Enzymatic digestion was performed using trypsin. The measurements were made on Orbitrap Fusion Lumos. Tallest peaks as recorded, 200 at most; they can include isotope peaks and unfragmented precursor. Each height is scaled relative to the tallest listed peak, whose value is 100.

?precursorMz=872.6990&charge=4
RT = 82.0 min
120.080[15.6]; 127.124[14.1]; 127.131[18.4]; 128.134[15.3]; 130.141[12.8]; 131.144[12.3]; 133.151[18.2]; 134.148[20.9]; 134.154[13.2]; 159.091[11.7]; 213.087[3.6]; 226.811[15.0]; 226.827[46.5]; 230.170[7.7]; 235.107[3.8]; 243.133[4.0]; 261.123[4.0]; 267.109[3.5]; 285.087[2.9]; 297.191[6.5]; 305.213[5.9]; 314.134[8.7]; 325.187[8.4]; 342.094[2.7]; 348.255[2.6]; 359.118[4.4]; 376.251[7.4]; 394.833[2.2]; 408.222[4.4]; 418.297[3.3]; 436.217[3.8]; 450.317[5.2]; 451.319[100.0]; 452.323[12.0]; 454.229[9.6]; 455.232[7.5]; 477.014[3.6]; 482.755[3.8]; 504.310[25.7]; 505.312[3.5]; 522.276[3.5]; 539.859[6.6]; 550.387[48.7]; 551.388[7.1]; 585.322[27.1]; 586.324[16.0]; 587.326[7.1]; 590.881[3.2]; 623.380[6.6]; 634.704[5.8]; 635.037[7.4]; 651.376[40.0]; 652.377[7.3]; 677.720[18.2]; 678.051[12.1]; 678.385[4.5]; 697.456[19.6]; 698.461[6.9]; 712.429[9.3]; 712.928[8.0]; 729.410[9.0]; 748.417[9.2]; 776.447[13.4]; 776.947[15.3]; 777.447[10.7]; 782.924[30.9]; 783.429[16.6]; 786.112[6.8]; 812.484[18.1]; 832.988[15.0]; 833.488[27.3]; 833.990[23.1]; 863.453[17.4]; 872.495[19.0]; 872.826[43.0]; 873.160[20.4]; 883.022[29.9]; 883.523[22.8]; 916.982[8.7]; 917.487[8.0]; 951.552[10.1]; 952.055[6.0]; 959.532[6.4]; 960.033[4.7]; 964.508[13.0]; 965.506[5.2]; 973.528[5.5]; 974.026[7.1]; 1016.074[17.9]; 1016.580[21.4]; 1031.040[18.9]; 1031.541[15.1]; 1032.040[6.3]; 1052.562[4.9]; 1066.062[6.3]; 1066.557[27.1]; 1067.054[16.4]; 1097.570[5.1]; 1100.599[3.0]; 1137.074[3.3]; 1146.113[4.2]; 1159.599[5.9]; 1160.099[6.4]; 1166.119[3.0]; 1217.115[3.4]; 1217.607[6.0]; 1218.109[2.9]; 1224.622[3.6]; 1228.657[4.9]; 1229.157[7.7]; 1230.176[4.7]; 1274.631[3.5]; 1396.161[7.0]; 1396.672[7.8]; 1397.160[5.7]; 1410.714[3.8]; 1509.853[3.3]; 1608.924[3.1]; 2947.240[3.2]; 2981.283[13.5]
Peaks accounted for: 451.319 (y1) | 550.387 (y2) | 697.456 (y3) | 812.484 (y4) | 376.251 (b1) | 504.310 (b2) | 651.376 (b3) | 863.453 (b5) | 964.508 (b6) | 1224.622 (b8) | 782.924 (b11^2+) | 916.982 (b14^2+) | 973.528 (b15^2+) | 1031.040 (b16^2+) | 1066.557 (b17^2+) | 1159.599 (b18^2+) | 1217.115 (b19^2+) | 1396.161 (b22^2+) | 348.255 (a1) | 623.380 (a3) | 213.087 (int PD) | 261.123 (int PY) | 314.134 (int PDT) | 359.118 (int DNE) | 120.080 (immonium F) | 159.091 (immonium W) | 305.213 (cleaved tag) | 127.124 (reporter) | 127.131 (reporter) | 128.134 (reporter) | 130.141 (reporter) | 131.144 (reporter) | 133.151 (reporter) | 134.148 (reporter) | 134.154 (reporter) | 452.323 (y1 isotope) | 505.312 (b2 isotope) | 551.388 (y2 isotope) | 652.377 (b3 isotope) | 698.461 (y3 isotope) | 783.429 (b11^2+ isotope) | 917.487 (b14^2+ isotope) | 965.506 (b6 isotope) | 974.026 (b15^2+ isotope) | 1031.541 (b16^2+ isotope) | 1032.040 (b16^2+ 2nd isotope) | 1067.054 (b17^2+ isotope) | 1160.099 (b18^2+ isotope) | 1217.607 (b19^2+ isotope) | 1218.109 (b19^2+ 2nd isotope) | 1396.672 (b22^2+ isotope)
Candidates:
* (+304.21)-AQFPDTPYIARPGNIN(+0.98)AWDNEDFVK(+304.21): secure, 98%
Formula: C147[13C]14H237N35[15N]4O47
Precursor mass error: -1.0 ppm
Intensity explained: 51%
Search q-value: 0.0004